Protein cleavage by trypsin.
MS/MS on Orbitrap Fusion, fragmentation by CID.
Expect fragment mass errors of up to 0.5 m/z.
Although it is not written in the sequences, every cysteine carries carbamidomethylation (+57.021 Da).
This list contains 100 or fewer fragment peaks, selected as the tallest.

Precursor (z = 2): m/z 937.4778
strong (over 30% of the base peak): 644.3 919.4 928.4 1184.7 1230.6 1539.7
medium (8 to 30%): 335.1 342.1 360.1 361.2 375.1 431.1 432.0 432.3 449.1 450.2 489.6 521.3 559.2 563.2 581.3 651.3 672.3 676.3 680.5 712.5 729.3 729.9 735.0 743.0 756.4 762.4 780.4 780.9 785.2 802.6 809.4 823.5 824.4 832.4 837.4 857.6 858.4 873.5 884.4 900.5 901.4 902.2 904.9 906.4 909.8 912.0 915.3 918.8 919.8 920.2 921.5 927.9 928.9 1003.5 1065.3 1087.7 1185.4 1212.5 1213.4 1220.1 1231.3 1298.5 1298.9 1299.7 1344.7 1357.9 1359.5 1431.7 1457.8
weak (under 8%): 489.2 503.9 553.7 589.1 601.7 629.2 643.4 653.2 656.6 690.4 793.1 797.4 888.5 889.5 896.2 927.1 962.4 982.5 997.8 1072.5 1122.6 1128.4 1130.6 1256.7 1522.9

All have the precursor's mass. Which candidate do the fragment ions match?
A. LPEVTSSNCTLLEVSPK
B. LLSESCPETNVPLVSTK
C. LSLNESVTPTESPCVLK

It is B, LLSESCPETNVPLVSTK.

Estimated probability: 0.99
Identified fragments: y11 = 1184.7, y6 = 644.3, precursor-H2O^2+ = 928.4, b11 = 1230.6, b14 = 1539.7, b11-H2O = 1212.5, y15^2+ = 824.4, b6-H2O = 672.3, y12 = 1344.7, y3 = 335.1, y13 = 1431.7, y8 = 857.6, y14^2+ = 780.9, y10 = 1087.7, b11-H2O iso1 = 1213.4, b6 = 690.4, a8 = 888.5